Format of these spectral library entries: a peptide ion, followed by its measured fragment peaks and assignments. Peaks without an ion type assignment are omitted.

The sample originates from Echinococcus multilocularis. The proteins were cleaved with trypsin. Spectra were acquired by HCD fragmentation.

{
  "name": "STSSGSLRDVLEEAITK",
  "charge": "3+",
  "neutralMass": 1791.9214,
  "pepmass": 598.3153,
  "ms2": [[129.102,410,"y_1-H2O+"],[130.087,194,"y_1-NH3+"],[147.113,365,"y_1+"],[161.092,946,"a_2+"],[171.076,583,"b_2-H2O+"],[185.128,65,"int(AI)"],[189.087,701,"b_2+"],[215.139,115,"int(IT)"],[230.150,287,"y_2-H2O+"],[241.081,43,"int(EE-H2O)"],[243.134,71,"int(LE)"],[248.160,903,"y_2+"],[258.108,256,"b_3-H2O+"],[259.092,46,"int(EE)"],[345.141,52,"b_4-H2O+"],[361.245,193,"y_3+"],[432.282,221,"y_4+"],[561.322,155,"y_5+"],[687.382,72,"y_12++"],[690.364,172,"y_6+"],[706.890,61,"y_13-H2O++"],[715.895,323,"y_13++"],[759.412,429,"y_14++"],[793.919,167,"y_15-H2O++"],[802.929,1000,"y_15++"],[853.452,69,"y_16++"],[1086.538,54,"b_11-NH3+"],[1414.678,60,"b_14-H2O+"]]
}
Posterior probability: 0.99

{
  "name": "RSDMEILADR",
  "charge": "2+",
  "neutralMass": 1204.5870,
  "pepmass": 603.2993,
  "ms2": [[84.045,191,"E-H2O immonium"],[86.097,426,"L/I immonium"],[102.055,70,"E immonium"],[104.053,183,"M immonium"],[112.087,131,"R-NH3 immonium"],[157.108,74,"y_1-H2O+"],[158.093,152,"y_1-NH3+"],[175.119,1000,"y_1+"],[233.095,128,"int(ME-CO)"],[261.091,148,"int(ME)"],[273.119,77,"y_2-NH3+"],[344.157,60,"y_3-NH3+"],[359.168,233,"b_3+"],[587.348,86,"y_5+"],[594.296,70,"prec-H2O++"],[594.787,406,"prec-NH3++"],[619.251,150,"b_5+"],[732.330,137,"b_6+"],[845.414,67,"b_7+"],[847.436,187,"y_7+"],[916.451,73,"b_8+"],[1014.449,53,"b_9-NH3+"],[1031.477,182,"b_9+"],[1049.495,107,"y_9+"]]
}
Posterior probability: 0.99

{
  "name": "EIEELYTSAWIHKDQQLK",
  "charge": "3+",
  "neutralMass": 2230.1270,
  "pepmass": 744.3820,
  "ms2": [[159.091,469,"W immonium"],[215.139,1000,"a_2+"],[223.155,155,"int(IH-CO)"],[225.123,332,"b_2-H2O+"],[241.081,294,"int(EE-H2O)"],[242.150,124,"int(QL)"],[243.133,225,"b_2+"],[244.092,95,"int(DQ)"],[251.150,174,"int(IH)"],[259.092,575,"int(EE)"],[260.197,101,"y_2+"],[265.118,101,"int(YT)"],[354.166,372,"b_3-H2O+"],[372.178,199,"b_3+"],[483.209,223,"b_4-H2O+"],[516.315,115,"y_4+"],[631.341,168,"y_5+"],[677.365,166,"y_11++"],[727.890,275,"y_12++"],[759.441,219,"y_6+"],[800.413,105,"y_13-H2O++"],[809.434,296,"y_13++"],[865.969,118,"y_14++"],[896.493,509,"y_7+"],[995.006,108,"y_16++"],[1009.581,240,"y_8+"],[1195.660,179,"y_9+"]]
}
Posterior probability: 0.99